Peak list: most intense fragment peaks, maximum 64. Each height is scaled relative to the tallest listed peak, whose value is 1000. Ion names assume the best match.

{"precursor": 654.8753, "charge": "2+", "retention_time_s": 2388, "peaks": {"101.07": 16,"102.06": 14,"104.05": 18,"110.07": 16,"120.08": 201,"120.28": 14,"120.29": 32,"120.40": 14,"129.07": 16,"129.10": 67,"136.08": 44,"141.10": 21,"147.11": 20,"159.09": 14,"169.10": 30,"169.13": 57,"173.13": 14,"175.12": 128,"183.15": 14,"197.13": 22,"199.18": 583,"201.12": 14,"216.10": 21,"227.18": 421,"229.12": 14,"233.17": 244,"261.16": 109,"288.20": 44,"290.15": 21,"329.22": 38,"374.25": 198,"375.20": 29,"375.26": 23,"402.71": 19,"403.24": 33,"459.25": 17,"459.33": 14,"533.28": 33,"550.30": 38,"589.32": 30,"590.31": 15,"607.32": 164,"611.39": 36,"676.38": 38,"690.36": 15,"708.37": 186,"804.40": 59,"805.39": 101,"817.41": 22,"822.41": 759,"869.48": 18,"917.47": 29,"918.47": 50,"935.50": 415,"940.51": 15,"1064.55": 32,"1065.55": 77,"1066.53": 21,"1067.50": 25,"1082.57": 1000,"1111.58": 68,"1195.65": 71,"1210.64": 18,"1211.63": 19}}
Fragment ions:
120.08  immonium F
175.12  y1+
199.18  a2+
201.12  int LD-CO
216.10  int NT
227.18  b2+
229.12  int LD
233.17  int IF-CO
261.16  int IF
290.15  y2+
374.25  b3+
402.71  y7-H2O++
459.25  y8-H2O++
533.28  y4-NH3+
550.30  y4+
589.32  y5-H2O+
607.32  y5+
690.36  y6-H2O+
708.37  y6+
804.40  y7-H2O+
805.39  y7-NH3+
822.41  y7+
918.47  y8-NH3+
935.50  y8+
1064.55  y9-H2O+
1065.55  y9-NH3+
1082.57  y9+
1195.65  y10+
Match: IIFINTGFLDR 99%
Chemical formula: C62H97N15O16 | Calculated monoisotopic mass: 1307.7238 Da | Precursor mass error: +9.4 ppm | Explained intensity: 84% | Backbone bonds with an ion: 9 of 10 | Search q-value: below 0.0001 | Source protein: Malate synthase G (glcB, Q72E78) | Location: 454-464 | Neutral mass: 1307.736 Da | Residues the ladder does not order: F8-L9

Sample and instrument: The study's record names Nitratidesulfovibrio vulgaris str. Hildenborough and Methanococcus maripaludis S2. Experimental condition: material: whole cells; medium: CCMA medium, anaerobic, 37 °C; time: stationary phase. Protease used: trypsin. Setup: Orbitrap Exploris 480, HCD.